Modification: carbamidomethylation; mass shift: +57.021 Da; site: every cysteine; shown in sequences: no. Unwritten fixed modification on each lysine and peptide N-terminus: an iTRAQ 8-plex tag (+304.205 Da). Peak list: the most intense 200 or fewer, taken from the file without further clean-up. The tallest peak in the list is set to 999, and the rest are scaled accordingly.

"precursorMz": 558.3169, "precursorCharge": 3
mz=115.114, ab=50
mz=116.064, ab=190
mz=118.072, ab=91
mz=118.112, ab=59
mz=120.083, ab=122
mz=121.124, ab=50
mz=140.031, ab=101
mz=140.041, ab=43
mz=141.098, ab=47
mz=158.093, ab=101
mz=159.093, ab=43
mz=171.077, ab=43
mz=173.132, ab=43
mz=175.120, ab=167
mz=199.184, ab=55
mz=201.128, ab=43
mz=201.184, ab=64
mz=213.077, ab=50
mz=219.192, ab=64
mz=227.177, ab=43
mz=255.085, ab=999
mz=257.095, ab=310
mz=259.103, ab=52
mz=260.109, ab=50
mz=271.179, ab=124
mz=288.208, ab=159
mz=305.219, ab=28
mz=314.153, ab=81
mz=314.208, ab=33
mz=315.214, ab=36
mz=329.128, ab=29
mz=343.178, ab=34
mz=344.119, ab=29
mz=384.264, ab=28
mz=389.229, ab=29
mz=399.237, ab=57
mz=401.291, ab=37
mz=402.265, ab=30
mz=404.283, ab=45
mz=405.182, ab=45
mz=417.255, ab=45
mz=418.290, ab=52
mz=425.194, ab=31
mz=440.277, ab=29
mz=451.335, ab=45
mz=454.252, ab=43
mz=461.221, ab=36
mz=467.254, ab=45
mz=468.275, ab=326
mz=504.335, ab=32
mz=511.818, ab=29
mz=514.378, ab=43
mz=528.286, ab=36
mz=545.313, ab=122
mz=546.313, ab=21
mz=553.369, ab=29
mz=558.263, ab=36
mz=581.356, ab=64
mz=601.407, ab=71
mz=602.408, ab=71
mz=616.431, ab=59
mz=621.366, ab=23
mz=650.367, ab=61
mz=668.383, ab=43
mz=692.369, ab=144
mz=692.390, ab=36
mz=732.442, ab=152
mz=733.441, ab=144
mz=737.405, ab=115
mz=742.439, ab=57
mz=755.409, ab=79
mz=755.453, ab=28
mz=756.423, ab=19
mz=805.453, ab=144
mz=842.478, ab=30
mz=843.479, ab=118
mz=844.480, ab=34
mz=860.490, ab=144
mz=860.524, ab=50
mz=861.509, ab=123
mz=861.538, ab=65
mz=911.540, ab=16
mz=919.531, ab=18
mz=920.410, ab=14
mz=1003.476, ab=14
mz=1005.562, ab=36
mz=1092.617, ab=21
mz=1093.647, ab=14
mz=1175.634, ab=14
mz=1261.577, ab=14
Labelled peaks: 175.12 = y1 +R | 288.21 = y2 +L | 545.31 = y4 +QE | 692.37 = y5 +F | 805.45 = y6 +L | 1005.56 = y8 +SI | 1092.62 = y9 +S | 468.28 = b1 +Y | 581.36 = b2 +L | 668.38 = b3 +S | 755.41 = b4 +S | 158.09 = y1-NH3 | 271.18 = y2-NH3 | 399.24 = y3-H2O | 528.29 = y4-NH3 | 650.37 = b3-H2O | 737.41 = b4-H2O | 440.28 = a1 | 553.37 = a2 | 314.21 = internal SIL | 115.11 = reporter | 118.11 = reporter | 546.31 = y4 isotope
Putative peptide: YLSSILFQELR [confident]
Modified residues: only the fixed ones
Chemical formula: C71[13C]7H125N18[15N]O21
Explained intensity: 30%
Bonds covered: 9 of 10
Measured neutral mass: 1671.929 Da
Order not fixed by the main ion series: Q8-E9

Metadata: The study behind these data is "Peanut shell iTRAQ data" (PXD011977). The sample material stems from Arachis hypogaea. Conditions of this sample: run type: fraction series; material: shell; extract: high-pH reversed-phase peptide fraction; itraq channels: mixed treatment conditions. Enzymatic digestion was performed using trypsin. MS instrument: TripleTOF 5600.